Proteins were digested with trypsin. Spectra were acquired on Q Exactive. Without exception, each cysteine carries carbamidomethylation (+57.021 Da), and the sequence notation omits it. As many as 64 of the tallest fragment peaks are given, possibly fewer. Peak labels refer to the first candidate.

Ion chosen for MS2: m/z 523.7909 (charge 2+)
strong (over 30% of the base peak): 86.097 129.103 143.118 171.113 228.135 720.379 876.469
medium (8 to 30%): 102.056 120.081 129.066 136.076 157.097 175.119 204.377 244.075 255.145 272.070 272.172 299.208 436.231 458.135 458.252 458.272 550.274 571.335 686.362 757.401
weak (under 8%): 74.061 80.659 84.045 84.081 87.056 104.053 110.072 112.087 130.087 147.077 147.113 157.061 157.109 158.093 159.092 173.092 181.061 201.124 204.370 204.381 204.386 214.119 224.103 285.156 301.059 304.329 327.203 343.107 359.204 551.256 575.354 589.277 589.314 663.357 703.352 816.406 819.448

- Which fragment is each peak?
  175.119 y1, 436.231 y4, 550.274 y5, 663.357 y6, 720.379 y7, 819.448 y8, 876.469 y9, 171.113 b2, 228.135 b3, 327.203 b4, 157.109 y1-H2O, 158.093 y1-NH3, 703.352 y7-NH3, 143.118 a2, 299.208 a4, 129.103 internal-VG-CO, 157.097 internal-VG, 214.119 internal-GVG, 285.156 internal-GIN, 86.097 L/I immonium, 87.056 N immonium, 112.087 R-NH3 immonium, 120.081 F immonium

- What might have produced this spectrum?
  AVGVGINGFGR, probability 0.99

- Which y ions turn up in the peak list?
  y1, y4, y5, y6, y7, y8 and y9.

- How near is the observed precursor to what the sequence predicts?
  Theory gives m/z 523.7907; the error is then +0.4 ppm.

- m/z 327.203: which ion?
  The peak at m/z 327.203 is the ion b4, which here means the first 4 residues (AVGV), charge 1+.